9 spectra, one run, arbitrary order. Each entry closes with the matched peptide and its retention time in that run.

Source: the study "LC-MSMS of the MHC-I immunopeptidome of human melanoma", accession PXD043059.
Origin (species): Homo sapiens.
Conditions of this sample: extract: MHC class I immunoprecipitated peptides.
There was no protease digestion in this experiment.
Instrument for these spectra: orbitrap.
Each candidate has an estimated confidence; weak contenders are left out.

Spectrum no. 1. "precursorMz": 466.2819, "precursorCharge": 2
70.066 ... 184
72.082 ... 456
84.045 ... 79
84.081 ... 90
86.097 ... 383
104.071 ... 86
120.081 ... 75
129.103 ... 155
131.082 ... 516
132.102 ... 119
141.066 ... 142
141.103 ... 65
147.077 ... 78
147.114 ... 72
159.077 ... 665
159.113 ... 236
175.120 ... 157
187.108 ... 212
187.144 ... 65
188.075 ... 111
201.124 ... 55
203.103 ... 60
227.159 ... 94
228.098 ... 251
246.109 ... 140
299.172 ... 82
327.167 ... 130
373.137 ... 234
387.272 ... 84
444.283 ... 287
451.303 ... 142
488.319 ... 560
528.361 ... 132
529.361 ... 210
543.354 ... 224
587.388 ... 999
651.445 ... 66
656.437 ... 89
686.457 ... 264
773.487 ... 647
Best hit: SASVVTVLR (very high)
Assigned peaks: y1 175.12; y3 387.27; y4 488.32; y5 587.39; y6 686.46; y7 773.49; b2 159.08; b3 246.11; b2-H2O 141.07; b3-H2O 228.10; b4-H2O 327.17; a2 131.08; SV-CO internal 159.11; SV internal 187.11; VT internal 201.12; immonium V 72.08; immonium L/I 86.10
Recorded at 55.0 min

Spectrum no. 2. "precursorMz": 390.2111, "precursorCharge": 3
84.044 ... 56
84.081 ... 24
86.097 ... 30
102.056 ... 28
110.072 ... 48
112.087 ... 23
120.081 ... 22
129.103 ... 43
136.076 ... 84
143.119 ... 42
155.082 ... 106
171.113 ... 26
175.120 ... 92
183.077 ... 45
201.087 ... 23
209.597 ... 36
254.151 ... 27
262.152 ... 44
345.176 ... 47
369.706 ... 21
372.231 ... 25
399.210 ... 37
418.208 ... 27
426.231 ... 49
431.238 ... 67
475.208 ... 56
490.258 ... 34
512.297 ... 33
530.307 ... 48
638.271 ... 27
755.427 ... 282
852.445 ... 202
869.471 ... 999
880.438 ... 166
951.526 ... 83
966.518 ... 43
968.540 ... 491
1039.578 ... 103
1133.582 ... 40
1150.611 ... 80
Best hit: EAVNSRLHSR (very high)
Assigned peaks: y1 175.12; y2 262.15; y3 399.21; y4 512.30; y6 755.43; y7 869.47; y8 968.54; y9 1039.58; b2 201.09; y6-NH3++ 369.71; y7-NH3 852.45; y7-H2O++ 426.23; b2-H2O 183.08; a1 102.06; AV-CO internal 143.12; AV internal 171.11; immonium E-H2O 84.04; immonium L/I 86.10; immonium H 110.07; immonium R-NH3 112.09
Recorded at 16.9 min

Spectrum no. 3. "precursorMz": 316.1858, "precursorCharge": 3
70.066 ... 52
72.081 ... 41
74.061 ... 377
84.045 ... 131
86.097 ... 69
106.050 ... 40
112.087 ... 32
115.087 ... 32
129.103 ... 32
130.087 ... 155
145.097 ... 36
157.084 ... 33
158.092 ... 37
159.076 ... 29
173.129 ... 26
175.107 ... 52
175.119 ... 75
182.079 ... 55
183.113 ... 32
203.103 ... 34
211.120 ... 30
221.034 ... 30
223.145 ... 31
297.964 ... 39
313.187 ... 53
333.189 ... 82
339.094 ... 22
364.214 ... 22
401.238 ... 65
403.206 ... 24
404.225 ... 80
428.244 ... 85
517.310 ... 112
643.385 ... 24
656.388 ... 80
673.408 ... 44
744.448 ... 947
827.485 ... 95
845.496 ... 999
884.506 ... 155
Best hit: TTARLASAR (very high)
Assigned peaks: y1 175.12; y3 333.19; y4 404.23; y5 517.31; y6 673.41; y7 744.45; y8 845.50; b2 203.10; y1-NH3 158.09; y6-NH3 656.39; y7-NH3++ 364.21; y8-H2O 827.49; a1 74.06; a2 175.11; AS internal 159.08; immonium L/I 86.10; immonium R-NH3 112.09
Recorded at 18.3 min

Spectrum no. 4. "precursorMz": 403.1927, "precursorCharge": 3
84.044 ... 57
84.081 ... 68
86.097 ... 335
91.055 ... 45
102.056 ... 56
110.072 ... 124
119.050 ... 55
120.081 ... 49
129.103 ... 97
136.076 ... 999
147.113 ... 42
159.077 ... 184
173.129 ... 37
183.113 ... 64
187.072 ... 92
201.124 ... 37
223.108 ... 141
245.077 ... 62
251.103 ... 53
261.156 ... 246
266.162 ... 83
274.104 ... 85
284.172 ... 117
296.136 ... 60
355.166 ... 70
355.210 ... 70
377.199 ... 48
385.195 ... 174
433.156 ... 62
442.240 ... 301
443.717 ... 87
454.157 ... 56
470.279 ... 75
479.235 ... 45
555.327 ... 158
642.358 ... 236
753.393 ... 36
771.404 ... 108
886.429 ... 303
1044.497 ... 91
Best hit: YSADESLSAHK (very high)
Assigned peaks: y1 147.11; y2 284.17; y3 355.21; y4 442.24; y5 555.33; y6 642.36; y7 771.40; y8 886.43; y8++ 443.72; y9++ 479.24; y10 1044.50; b2 251.10; y1-H2O 129.10; y2-H2O 266.16; y7-H2O 753.39; y7-H2O++ 377.20; a2 223.11; SA internal 159.08; SL-CO internal 173.13; SL-H2O internal 183.11; AD internal 187.07; SL internal 201.12; DE internal 245.08; SAD internal 274.10; SAH internal 296.14; immonium E-H2O 84.04; immonium K-NH3 84.08; immonium L/I 86.10; immonium E 102.06; immonium H 110.07; immonium Y 136.08
Recorded at 29.1 min

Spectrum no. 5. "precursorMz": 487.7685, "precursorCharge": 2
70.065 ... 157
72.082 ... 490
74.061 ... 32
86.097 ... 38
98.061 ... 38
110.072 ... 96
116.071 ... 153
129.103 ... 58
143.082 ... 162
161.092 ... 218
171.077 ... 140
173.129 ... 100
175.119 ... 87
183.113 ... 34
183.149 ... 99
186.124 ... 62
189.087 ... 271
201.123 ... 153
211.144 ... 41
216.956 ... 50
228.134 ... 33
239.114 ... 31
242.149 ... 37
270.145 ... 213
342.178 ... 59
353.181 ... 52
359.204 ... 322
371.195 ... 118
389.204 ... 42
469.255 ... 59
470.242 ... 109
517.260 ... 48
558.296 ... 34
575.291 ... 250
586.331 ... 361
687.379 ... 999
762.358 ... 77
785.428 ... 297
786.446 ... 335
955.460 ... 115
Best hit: STVTVQPSR (very high)
Assigned peaks: y1 175.12; y3 359.20; y5 586.33; y6 687.38; y7 786.45; b2 189.09; b4 389.20; y3-NH3 342.18; y4-H2O 469.26; b2-H2O 171.08; b3-H2O 270.15; b4-H2O 371.20; a2 161.09; TV-CO internal 173.13; TV-H2O internal 183.11; TV internal 201.12; VQ internal 228.13; immonium P 70.07; immonium V 72.08; immonium T 74.06
Recorded at 26.9 min

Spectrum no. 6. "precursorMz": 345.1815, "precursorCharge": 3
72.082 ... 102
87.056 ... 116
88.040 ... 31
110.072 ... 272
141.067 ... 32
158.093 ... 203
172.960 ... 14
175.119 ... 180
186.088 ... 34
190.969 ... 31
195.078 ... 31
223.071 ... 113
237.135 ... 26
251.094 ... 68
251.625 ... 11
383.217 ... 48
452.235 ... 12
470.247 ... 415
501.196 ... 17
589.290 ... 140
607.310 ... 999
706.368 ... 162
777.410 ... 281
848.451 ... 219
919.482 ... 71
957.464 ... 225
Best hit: NAAAVHSAHR (very high)
Assigned peaks: y1 175.12; y3 383.22; y4 470.25; y5 607.31; y6 706.37; y7 777.41; y8 848.45; y9 919.48; b2 186.09; y4-H2O 452.24; y5-H2O 589.29; a1 87.06; a2 158.09; VH internal 237.14; immonium V 72.08; immonium H 110.07
Recorded at 10.1 min

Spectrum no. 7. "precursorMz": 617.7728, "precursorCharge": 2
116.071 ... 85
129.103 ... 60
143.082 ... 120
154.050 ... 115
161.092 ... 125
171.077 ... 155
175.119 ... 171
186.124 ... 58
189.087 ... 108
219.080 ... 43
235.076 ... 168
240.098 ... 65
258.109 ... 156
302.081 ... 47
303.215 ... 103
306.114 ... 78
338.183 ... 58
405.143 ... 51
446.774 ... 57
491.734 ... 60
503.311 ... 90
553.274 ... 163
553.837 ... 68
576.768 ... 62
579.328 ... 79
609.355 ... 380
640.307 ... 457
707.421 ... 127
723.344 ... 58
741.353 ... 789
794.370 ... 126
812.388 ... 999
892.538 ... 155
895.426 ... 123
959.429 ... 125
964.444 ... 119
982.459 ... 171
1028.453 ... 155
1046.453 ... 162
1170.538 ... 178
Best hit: STSM(ox)ATSSQYR (very high)
Assigned peaks: y1 175.12; y2 338.18; y4 553.27; y5 640.31; y6 741.35; y7 812.39; y8 959.43; y9 1046.45; b2 189.09; y6-H2O 723.34; y8-CH4SO 895.43; y9-CH4SO 982.46; y9-H2O 1028.45; b2-H2O 171.08; b3-H2O 258.11; b4-H2O 405.14; a2 161.09; M(ox)A internal 219.08; SM(ox) internal 235.08; SM(ox)A internal 306.11
Recorded at 18.8 min

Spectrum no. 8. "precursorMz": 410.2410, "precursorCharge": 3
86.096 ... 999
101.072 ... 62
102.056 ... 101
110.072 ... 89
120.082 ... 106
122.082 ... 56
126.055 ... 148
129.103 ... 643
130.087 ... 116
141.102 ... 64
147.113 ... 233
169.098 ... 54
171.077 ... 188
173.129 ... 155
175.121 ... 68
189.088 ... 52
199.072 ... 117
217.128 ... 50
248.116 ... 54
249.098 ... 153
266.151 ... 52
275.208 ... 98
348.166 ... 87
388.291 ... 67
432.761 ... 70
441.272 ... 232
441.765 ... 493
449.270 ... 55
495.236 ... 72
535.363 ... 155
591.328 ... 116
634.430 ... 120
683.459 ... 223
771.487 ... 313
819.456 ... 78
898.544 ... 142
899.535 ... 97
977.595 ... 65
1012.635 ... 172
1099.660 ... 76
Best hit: ESIQHVFIKK (very high)
Assigned peaks: y1 147.11; y2 275.21; y3 388.29; y4 535.36; y5 634.43; y6 771.49; y7 899.54; y8 1012.64; y9 1099.66; y1-H2O 129.10; y1-NH3 130.09; y7-NH3++ 441.77; b2-H2O 199.07; a1 102.06; a2 189.09; immonium L/I 86.10; immonium Q 101.07; immonium H 110.07; immonium F 120.08
Recorded at 39.7 min

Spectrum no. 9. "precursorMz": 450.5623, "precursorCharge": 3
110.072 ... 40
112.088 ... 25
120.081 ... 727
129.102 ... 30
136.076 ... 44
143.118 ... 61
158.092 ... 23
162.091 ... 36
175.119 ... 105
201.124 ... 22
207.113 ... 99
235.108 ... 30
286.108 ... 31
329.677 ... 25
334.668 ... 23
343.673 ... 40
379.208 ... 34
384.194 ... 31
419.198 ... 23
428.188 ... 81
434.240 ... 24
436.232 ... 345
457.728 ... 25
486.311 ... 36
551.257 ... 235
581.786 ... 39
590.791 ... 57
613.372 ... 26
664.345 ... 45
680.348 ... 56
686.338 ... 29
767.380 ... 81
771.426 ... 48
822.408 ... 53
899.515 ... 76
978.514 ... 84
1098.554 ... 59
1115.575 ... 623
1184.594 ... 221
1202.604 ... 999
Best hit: FSHRGTLDGGFR (very high)
Assigned peaks: y1 175.12; y3 379.21; y4 436.23; y5 551.26; y6 664.35; y8 822.41; y9 978.51; y10 1115.58; y11 1202.60; b2 235.11; b6 686.34; b6++ 343.67; b8++ 457.73; y1-NH3 158.09; y10-NH3 1098.55; y11-H2O 1184.59; b6-H2O++ 334.67; a2 207.11; immonium H 110.07; immonium R-NH3 112.09; immonium F 120.08
Recorded at 35.8 min